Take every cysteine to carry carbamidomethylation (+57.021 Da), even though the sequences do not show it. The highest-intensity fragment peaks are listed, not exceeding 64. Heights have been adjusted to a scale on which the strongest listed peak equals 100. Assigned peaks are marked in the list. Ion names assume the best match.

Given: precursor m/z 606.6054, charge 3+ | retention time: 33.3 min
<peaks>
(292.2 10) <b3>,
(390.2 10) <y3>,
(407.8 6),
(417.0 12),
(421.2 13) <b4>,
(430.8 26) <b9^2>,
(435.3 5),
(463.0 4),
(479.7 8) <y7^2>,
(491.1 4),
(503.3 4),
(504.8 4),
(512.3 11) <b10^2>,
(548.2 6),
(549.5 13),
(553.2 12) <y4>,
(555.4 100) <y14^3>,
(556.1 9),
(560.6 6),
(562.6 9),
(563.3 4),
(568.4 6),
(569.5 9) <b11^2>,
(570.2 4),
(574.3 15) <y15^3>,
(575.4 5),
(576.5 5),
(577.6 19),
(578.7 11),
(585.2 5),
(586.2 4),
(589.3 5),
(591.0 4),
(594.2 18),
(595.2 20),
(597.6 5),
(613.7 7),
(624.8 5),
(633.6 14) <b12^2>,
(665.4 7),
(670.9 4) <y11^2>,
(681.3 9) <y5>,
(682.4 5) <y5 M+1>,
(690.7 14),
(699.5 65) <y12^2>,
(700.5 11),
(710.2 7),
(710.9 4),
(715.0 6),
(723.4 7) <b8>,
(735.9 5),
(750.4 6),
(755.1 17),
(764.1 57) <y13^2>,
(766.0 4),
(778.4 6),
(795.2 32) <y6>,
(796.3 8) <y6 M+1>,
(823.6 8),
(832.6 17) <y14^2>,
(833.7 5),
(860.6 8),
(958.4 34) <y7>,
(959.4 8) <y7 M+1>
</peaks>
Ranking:
#1 PGHEGSTGHYNQYSQR (confidence 99%)
Calculated monoisotopic mass: 1816.7877 Da
Mass error: +3.7 ppm
Bond coverage: 11 of 15
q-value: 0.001
Precursor neutral mass: 1816.794 Da
Order not shown by the fragments: S6-G8, S14-R16

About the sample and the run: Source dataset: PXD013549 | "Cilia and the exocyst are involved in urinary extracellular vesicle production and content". Material from Canis lupus familiaris was analysed. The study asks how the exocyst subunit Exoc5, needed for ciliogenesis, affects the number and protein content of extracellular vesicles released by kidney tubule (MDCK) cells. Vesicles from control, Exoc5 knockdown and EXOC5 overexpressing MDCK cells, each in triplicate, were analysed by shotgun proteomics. Recorded for this sample: strain: MDCK; material: extracellular vesicles from conditioned medium; medium: MEM with 5% exosome-depleted FBS; extract: ultracentrifugation pellet, tryptic digest. Protease for the digest: trypsin. The experiment used LTQ Orbitrap Elite as its mass spectrometer. MS2 resolution: low (0.5 m/z tolerance).